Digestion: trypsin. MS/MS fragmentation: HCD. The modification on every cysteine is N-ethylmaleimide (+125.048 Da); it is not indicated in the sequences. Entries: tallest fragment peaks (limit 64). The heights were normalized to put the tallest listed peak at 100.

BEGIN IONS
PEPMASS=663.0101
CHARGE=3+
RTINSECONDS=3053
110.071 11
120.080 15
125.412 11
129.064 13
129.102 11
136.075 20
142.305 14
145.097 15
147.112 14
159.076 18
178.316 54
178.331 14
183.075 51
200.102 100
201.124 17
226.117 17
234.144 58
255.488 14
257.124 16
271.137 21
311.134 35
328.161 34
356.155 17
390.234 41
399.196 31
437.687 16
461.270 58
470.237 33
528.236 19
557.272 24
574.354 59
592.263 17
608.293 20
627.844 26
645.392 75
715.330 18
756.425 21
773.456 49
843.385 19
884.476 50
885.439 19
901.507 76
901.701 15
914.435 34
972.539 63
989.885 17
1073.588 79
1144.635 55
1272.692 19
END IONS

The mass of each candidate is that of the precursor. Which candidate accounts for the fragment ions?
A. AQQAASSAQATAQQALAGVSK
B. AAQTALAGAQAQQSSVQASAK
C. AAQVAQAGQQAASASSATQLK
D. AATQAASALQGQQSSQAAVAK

It's A: AQQAASSAQATAQQALAGVSK. How many b and y ions match? 20 for A, 2 for B, 2 for C and 1 for D.

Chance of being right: 0.99
Fragment annotation: y1 at 147.11, y2 at 234.14, y4 at 390.23, y5 at 461.27, y6 at 574.35, y7 at 645.39, y8 at 773.46, y9 at 901.51, y10 at 972.54, y11 at 1073.59, y12 at 1144.64, y13 at 1272.69, b2 at 200.10, b3 at 328.16, b4 at 399.20, b5 at 470.24, b6 at 557.27, b8 at 715.33, b9 at 843.39, b10 at 914.44, y1-H2O at 129.10, y8-NH3 at 756.43, y9-NH3 at 884.48, y13-H2O++ at 627.84, b2-NH3 at 183.08, b3-NH3 at 311.13, internal AG at 129.06, internal AS at 159.08, internal QQ at 257.12, internal QAA at 271.14